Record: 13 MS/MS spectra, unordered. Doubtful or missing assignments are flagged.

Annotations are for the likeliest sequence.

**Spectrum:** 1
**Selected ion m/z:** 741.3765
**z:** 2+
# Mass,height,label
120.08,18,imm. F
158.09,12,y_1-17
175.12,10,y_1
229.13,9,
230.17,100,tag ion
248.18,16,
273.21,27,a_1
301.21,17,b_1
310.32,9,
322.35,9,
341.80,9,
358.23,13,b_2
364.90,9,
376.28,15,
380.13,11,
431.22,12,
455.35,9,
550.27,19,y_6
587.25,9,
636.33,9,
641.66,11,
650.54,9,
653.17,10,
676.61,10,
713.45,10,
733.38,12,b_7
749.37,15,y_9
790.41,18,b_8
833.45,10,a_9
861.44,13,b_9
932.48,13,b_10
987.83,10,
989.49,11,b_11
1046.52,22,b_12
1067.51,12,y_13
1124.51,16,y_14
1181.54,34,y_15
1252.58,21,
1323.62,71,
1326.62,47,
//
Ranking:
1) (tmt)-AGGGGGFGAAGGFGGR (99%)
Chemical formula: C61[13C]4H97N20[15N]O19 | Cleavages seen: 10 of 15 | Source protein: Keratin, type II cytoskeletal 2 epidermal (KRT2, P35908) | Protein's organism: Homo sapiens | Precursor neutral mass: 1480.738 Da | Order not shown by the fragments: G4-F7, F13-G15

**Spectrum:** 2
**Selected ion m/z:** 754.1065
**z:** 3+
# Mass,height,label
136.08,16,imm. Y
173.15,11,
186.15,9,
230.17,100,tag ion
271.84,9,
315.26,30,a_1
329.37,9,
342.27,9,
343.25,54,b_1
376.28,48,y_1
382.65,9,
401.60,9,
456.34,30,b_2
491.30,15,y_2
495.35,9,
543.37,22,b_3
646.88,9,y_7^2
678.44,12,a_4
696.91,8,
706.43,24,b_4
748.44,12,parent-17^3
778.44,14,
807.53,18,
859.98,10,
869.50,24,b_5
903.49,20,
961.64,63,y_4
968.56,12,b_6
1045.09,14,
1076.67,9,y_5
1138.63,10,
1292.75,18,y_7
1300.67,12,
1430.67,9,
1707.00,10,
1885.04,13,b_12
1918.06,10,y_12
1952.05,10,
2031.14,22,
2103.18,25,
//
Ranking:
1) (tmt)-IISYYVSEDLK(tmt)DK(tmt) (99%)
Chemical formula: C96[13C]12H173N18[15N]3O30 | Cleavages seen: 10 of 12 | Source protein: Switch-associated protein 70 (SWAP70, A0A8C0MEP0) | Protein's organism: Canis lupus | Precursor neutral mass: 2259.298 Da | Order not shown by the fragments: S7-E8, L10-K11

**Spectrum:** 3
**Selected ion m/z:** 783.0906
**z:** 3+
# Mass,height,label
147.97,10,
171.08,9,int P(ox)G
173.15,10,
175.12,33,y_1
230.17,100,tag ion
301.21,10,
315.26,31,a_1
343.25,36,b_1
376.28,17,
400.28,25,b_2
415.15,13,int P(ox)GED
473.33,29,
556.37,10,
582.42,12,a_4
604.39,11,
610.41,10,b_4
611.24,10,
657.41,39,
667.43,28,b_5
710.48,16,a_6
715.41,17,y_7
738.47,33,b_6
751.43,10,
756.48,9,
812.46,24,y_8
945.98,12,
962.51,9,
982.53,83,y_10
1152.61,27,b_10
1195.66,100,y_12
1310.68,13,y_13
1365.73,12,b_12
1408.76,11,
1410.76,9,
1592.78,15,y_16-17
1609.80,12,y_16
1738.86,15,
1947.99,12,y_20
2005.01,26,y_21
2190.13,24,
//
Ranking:
1) (tmt)-LGPLGAP(ox)GEDGRP(ox)GPP(ox)GSIGIR (70%)
Precursor neutral mass: 2346.250 Da

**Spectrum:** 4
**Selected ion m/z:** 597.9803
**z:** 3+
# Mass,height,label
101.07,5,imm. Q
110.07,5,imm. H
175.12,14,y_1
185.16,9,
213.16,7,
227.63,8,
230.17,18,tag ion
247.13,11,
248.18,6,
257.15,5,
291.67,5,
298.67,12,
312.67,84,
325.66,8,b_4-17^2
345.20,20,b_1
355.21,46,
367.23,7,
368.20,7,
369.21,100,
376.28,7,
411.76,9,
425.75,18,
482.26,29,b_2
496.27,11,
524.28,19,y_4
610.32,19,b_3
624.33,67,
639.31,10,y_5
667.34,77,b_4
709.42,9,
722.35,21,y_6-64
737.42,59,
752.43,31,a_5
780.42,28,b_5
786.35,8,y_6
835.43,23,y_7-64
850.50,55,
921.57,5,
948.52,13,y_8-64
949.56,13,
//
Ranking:
1) (tmt)-N(deam)HQGLLLM(ox)DTTFR (99%)
Chemical formula: C75[13C]4H127N20[15N]O24S | Cleavages seen: 9 of 12 | Source protein: Pyruvate carboxylase (PC, A0A8C0SH61) | Protein's organism: Canis lupus | Precursor neutral mass: 1790.919 Da | Order not shown by the fragments: T10-F12

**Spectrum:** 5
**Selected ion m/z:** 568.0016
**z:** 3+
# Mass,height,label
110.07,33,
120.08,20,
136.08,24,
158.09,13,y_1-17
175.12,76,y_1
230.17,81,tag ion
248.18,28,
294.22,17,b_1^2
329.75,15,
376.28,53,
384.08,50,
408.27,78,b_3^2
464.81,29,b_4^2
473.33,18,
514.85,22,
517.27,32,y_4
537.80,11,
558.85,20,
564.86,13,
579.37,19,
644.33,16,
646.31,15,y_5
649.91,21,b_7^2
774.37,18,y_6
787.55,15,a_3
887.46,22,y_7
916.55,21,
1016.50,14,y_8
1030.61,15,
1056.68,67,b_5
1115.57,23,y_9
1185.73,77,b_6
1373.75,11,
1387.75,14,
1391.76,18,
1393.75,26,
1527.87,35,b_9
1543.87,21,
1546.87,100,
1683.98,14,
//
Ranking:
1) (tmt)-K(tmt)VELQELNDR (99%)
Chemical formula: C68[13C]8H130N18[15N]2O23 | Cleavages seen: 8 of 9 | Precursor neutral mass: 1700.983 Da | Order not shown by the fragments: N8-D9

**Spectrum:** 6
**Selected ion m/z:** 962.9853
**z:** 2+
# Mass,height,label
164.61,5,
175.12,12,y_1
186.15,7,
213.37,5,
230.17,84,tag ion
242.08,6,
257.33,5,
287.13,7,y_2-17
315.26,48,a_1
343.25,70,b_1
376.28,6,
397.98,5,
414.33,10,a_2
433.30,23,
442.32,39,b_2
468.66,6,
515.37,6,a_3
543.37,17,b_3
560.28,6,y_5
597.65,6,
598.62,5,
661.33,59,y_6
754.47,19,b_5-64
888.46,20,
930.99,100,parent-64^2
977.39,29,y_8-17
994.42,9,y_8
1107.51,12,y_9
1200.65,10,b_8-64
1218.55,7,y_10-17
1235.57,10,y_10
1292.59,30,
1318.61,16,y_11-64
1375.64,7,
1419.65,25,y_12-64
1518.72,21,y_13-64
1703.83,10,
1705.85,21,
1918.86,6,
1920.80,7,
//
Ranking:
1) (tmt)-LVTM(ox)QIW(diox)DTAGQER (90%)
Chemical formula: C79[13C]4H134N21[15N]O28S | Cleavages seen: 9 of 13 | Precursor neutral mass: 1923.956 Da | Order not shown by the fragments: W7-D8, A10-E13

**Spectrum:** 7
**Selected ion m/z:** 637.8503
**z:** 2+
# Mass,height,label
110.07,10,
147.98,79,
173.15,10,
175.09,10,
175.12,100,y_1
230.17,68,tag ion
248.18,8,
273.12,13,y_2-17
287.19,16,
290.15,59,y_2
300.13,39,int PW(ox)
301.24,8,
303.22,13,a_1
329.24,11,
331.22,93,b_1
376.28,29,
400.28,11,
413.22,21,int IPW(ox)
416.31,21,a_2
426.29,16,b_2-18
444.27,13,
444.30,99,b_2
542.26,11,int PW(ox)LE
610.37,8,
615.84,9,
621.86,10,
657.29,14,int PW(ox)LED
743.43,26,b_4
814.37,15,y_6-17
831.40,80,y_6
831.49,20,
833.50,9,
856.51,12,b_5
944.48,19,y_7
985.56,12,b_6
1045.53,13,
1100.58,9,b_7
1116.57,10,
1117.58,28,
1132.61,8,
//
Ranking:
1) (tmt)-TIPW(ox)LEDR (45%)
2) (tmt)-TIP(ox)WLEDR (30%)
These differ only in where the modification sits.
Precursor neutral mass: 1273.686 Da

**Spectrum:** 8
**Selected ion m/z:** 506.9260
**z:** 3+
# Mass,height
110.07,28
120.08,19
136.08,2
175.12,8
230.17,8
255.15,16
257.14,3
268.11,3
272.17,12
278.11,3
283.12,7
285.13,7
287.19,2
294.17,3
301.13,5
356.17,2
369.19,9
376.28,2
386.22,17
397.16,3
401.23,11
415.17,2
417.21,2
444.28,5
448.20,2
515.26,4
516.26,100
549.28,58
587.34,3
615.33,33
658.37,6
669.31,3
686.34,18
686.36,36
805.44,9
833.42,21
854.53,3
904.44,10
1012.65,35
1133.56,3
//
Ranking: no confident match
Precursor neutral mass: 1517.756 Da

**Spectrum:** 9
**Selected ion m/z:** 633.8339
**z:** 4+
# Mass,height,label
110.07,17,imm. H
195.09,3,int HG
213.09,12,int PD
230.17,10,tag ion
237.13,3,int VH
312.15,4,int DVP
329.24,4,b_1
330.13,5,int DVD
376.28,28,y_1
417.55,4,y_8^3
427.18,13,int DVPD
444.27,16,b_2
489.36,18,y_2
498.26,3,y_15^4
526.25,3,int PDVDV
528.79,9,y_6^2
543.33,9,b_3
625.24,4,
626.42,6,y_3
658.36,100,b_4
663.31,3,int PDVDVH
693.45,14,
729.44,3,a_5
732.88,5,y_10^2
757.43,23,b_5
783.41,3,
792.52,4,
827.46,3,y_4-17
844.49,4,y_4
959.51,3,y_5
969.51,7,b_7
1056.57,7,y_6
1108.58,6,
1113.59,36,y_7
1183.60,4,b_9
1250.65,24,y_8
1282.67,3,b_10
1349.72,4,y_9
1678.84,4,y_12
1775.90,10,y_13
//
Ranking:
1) (tmt)-VDVDVPDVDVHGPDW(diox)HLK(tmt) (90%)
Chemical formula: C108[13C]8H176N26[15N]2O35 | Cleavages seen: 17 of 17 | Precursor neutral mass: 2531.306 Da | Order not shown by the fragments: none

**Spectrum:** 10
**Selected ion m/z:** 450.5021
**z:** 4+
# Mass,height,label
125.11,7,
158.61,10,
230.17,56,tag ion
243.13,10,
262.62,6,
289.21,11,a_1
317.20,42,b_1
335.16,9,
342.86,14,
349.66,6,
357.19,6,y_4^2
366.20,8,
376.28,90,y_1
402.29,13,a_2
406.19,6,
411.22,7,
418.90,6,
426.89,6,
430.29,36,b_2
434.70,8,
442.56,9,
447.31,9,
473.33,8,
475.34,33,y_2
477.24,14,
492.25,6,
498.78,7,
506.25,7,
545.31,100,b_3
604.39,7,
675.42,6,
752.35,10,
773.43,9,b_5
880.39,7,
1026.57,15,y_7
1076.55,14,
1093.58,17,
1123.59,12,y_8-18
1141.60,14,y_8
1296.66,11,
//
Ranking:
1) (tmt)-SLDLDSIIAEVK(tmt) plus a calcium ion in place of two protons (+37.947 Da), site not determined (90%)
Precursor neutral mass: 1797.979 Da

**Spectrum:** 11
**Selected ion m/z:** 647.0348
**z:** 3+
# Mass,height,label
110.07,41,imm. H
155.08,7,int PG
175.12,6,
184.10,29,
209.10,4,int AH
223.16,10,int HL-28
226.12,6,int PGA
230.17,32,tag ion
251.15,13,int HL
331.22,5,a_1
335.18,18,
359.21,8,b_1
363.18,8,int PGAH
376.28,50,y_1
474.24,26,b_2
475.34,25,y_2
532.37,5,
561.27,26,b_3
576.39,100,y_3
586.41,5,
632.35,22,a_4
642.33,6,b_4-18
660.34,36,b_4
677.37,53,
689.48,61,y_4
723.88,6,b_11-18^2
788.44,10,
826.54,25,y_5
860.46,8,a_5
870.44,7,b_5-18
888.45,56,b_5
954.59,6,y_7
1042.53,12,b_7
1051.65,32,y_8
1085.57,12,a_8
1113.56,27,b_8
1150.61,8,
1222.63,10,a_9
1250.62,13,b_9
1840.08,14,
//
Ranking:
1) (tmt)-EDSVK(succ)PGAHLTVK(tmt) (90%)
Chemical formula: C80[13C]8H145N19[15N]2O27 | Cleavages seen: 12 of 12 | Precursor neutral mass: 1938.083 Da | Order not shown by the fragments: none

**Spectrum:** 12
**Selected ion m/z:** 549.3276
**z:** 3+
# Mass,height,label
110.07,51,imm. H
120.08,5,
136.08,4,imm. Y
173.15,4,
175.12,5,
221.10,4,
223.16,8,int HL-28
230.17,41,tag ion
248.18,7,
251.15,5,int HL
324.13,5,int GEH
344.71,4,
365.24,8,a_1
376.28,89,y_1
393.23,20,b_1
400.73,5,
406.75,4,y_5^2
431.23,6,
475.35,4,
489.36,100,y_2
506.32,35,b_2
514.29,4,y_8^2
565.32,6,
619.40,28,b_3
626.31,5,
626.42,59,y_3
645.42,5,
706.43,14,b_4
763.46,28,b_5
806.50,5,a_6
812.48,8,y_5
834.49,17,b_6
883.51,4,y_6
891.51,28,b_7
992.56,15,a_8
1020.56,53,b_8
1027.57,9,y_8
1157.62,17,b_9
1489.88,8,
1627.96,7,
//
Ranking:
1) (tmt)-YLLSGAGEHLK(tmt) (99%)
Chemical formula: C70[13C]8H126N16[15N]2O20 | Cleavages seen: 10 of 10 | Source protein: Myosin-9 (MYH9, Q258K2) | Protein's organism: Canis lupus | Precursor neutral mass: 1644.961 Da | Order not shown by the fragments: none

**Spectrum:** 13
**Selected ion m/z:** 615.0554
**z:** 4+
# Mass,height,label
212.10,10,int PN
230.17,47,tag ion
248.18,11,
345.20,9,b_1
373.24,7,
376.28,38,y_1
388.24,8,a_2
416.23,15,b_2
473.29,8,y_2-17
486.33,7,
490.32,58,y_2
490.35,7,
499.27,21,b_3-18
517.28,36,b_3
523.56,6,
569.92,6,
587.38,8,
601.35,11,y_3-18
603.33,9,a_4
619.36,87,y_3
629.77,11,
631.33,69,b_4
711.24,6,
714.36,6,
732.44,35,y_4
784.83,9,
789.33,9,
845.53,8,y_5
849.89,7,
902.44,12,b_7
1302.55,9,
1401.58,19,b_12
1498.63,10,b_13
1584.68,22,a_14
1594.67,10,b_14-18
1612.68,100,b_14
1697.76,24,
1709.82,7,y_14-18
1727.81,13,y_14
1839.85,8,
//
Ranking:
1) (tmt)-DATNVGDEGGFAPNILENK(tmt) + a calcium ion in place of two protons (+37.947 Da) (site open) (90%)
Precursor neutral mass: 2456.192 Da

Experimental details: The analysed material came from Canis lupus familiaris. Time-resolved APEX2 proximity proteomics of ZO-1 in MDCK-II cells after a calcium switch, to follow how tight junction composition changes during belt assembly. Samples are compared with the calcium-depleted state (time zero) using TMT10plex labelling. enzyme=trypsin. Measured on Orbitrap Fusion Lumos.